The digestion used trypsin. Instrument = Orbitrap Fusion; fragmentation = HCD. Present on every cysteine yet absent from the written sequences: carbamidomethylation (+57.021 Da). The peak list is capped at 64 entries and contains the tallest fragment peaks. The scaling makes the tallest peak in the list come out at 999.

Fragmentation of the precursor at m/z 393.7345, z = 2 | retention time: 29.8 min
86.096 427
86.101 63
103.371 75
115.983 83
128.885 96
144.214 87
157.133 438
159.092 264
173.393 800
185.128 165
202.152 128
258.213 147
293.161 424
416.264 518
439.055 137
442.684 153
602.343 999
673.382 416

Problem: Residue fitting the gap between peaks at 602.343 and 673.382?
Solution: Spacing 71.039 -> alanine (A), residue mass 71.037.

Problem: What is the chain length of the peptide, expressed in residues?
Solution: Peptide length = 7 residues.

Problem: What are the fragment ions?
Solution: 416.264 y4, 602.343 y5 +W, 673.382 y6 +A, 185.128 b2 +LA, 293.161 y5-NH3^2, 157.133 a2, 86.096 immonium L/I, 159.092 immonium W

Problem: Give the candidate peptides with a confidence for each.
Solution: LAWGLAR (95%)